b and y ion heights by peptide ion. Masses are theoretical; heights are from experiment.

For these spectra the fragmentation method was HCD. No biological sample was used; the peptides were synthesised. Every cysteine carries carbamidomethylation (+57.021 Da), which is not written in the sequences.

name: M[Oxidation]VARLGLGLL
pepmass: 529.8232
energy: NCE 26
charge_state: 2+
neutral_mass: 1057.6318
mz: [132.102, 245.186, 247.111, 302.207, 318.148, 322.681, 379.223, 407.734, 415.292, 464.276, 472.313, 474.249, 585.397, 587.333, 644.355, 741.498, 757.439, 812.535, 814.460, 911.604, 927.544]
height: [30, 17, 13, 8, 5, 2, 7, 76, 3, 35, 3, 7, 4, 8, 9, 6, 26, 36, 100, 4, 39]
ion: ["y1+", "y2+", "b2+", "y3+", "b3+", "b6++", "b7++", "b8++", "y4+", "b9++", "y5+", "b4+", "y6+", "b5+", "b6+", "y7+", "b7+", "y8+", "b8+", "y9+", "b9+"]

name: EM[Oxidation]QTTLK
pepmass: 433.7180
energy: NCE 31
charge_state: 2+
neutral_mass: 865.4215
mz: [147.113, 260.197, 361.245, 462.292, 590.351]
height: [100, 37, 50, 59, 76]
ion: ["y1+", "y2+", "y3+", "y4+", "y5+"]

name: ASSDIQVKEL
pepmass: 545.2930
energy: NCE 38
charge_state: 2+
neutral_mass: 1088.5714
mz: [132.102, 159.076, 261.145, 361.135, 389.239, 474.219, 488.308, 602.278, 616.366, 729.451, 844.477, 931.509, 958.484, 1018.542]
height: [28, 70, 10, 34, 100, 6, 36, 8, 25, 14, 8, 10, 5, 4]
ion: ["y1+", "b2+", "y2+", "b4+", "y3+", "b5+", "y4+", "b6+", "y5+", "y6+", "y7+", "y8+", "b9+", "y9+"]

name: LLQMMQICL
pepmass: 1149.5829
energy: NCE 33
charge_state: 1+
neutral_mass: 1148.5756
mz: [227.175, 292.133, 355.234, 486.274, 617.315, 745.374]
height: [32, 23, 100, 38, 28, 12]
ion: ["b2+", "y2+", "b3+", "b4+", "b5+", "b6+"]

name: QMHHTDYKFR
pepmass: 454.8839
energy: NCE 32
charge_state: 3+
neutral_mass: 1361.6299
mz: [175.119, 225.645, 307.176, 322.187, 364.690, 415.214, 450.282, 483.743, 552.273, 613.346, 728.373, 829.420, 966.479]
height: [92, 11, 90, 100, 5, 21, 81, 34, 30, 63, 31, 38, 13]
ion: ["y1+", "y3++", "y4++", "y2+", "y5++", "y6++", "y3+", "y7++", "y8++", "y4+", "y5+", "y6+", "y7+"]

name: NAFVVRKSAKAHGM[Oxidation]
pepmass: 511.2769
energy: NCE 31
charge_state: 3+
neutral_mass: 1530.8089
mz: [166.053, 186.087, 223.075, 315.655, 333.156, 359.171, 360.134, 431.171, 501.269, 550.803, 559.266, 600.338, 630.303, 655.378, 673.872, 683.889, 709.390, 717.335, 815.489, 845.430]
height: [4, 18, 4, 1, 10, 2, 4, 3, 3, 16, 1, 46, 2, 3, 100, 2, 17, 3, 1, 1]
ion: ["y1+", "b2+", "y2+", "y6++", "b3+", "y7++", "y3+", "y4+", "y9++", "y10++", "y5+", "y11++", "y6+", "b12++", "y12++", "b13++", "y13++", "y7+", "b7+", "y8+"]